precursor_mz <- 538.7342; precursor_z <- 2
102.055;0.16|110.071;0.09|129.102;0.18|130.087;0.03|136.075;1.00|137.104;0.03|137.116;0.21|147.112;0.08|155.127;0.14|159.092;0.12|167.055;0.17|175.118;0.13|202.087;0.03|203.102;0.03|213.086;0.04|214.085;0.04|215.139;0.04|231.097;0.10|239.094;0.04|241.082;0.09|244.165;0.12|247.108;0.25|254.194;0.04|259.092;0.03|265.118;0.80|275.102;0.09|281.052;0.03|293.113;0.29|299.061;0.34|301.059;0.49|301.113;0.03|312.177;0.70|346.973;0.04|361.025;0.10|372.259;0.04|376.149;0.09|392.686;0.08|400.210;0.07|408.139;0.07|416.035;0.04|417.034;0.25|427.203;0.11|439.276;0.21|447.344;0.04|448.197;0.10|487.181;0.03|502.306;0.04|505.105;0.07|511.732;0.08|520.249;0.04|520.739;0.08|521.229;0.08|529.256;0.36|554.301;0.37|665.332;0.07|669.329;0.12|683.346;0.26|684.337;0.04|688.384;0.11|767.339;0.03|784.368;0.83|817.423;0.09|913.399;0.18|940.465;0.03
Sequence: YEDEIN[+0.9840]HR, very strong
Modified residues: deamidation on N6 | Calculated mass: 1075.4571 Da | Explained intensity: 39% | Precursor neutral mass: 1075.454 Da | Order not shown by the fragments: E4-I5
What each peak is:
ion	m/z
y1	175.118
y2	312.177
y3	427.203
y5	669.329
y6^2	392.686
y7	913.399
b2	293.113
b3	408.139
y7-H2O^2	448.197
b2-H2O	275.102
a2	265.118
imm(E)	102.055
imm(H)	110.071
imm(Y)	136.075

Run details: The sample comes from Homo sapiens. Protease: trypsin. MS/MS fragmentation: HCD.